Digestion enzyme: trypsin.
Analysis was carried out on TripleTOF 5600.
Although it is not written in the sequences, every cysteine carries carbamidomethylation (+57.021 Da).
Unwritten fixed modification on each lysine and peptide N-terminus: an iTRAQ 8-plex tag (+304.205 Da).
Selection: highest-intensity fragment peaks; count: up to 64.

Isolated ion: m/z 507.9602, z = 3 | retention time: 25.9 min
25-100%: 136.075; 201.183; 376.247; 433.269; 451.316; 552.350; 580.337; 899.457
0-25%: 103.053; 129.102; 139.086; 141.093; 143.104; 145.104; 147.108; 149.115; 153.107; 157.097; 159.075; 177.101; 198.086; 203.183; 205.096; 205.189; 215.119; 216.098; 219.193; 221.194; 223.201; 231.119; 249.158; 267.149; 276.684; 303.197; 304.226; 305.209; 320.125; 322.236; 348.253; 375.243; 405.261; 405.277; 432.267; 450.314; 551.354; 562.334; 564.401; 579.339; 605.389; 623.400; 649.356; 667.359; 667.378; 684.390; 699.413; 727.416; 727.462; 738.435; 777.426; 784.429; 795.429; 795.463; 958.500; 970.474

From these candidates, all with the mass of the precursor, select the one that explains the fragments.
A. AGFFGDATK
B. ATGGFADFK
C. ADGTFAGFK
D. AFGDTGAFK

AGFFGDATK, candidate A.

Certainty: 90%
Annotated peaks: [(433.27, "b(2)"), (580.34, "b(3)"), (451.32, "y(1)"), (552.35, "a(3)"), (899.46, "b(6)"), (376.25, "b(1)"), (777.43, "y(5)-H2O"), (305.21, "intact tag"), (320.13, "int FGD"), (623.40, "y(3)"), (727.42, "b(4)"), (795.46, "y(5)"), (784.43, "b(5)"), (205.10, "int GF"), (405.28, "a(2)"), (303.20, "y(3)-H2O++"), (177.10, "int GF-CO"), (348.25, "a(1)"), (605.39, "y(3)-H2O"), (562.33, "b(3)-H2O"), (276.68, "y(2)++"), (699.41, "a(4)"), (738.44, "y(4)"), (970.47, "b(7)")]